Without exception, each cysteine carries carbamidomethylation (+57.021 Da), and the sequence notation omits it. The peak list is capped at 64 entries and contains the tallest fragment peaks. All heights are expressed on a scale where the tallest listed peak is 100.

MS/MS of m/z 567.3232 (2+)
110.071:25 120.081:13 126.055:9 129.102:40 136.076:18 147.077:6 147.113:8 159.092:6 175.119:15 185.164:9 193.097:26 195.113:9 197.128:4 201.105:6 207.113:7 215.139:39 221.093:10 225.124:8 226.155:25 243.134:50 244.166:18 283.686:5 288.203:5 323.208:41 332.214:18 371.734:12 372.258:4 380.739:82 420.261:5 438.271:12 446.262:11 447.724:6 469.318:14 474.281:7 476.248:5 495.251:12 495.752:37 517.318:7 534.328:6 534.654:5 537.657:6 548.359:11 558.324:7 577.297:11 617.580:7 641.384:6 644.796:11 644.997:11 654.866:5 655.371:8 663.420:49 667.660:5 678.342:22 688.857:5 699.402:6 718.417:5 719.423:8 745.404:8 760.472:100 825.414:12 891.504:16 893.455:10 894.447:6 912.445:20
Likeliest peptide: EIMPPPPKPK
How sure: near certain
Runners-up: none
Chemical formula: C53H88N12O13S
Monoisotopic mass: 1132.6315 Da
Backbone bonds with an ion: 8 of 9
Observed mass: 1132.632 Da
Specificity: one end was not made by the enzyme
Residues the ladder does not order: E1-I2
Fragment ions: 129.102: y1-H2O | 147.113: y1 | 195.113: internal PP | 215.139: a2 | 225.124: b2-H2O | 226.155: y2-H2O | 243.134: b2 | 244.166: y2 | 283.686: y5++ | 323.208: internal PPK | 332.214: y6++ | 372.258: y3 | 380.739: y7++ | 420.261: internal PPPK | 446.262: y8++ | 469.318: y4 | 558.324: precursor-H2O++ | 663.420: y6 | 760.472: y7 | 891.504: y8

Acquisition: Sample organism: Homo sapiens. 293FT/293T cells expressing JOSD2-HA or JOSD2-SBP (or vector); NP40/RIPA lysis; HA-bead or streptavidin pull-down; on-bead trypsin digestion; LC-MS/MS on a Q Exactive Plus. Sample details: material: cell lysate affinity pull-down. Proteins were cut into peptides with trypsin. Instrument: Q Exactive Plus (fragmentation by HCD).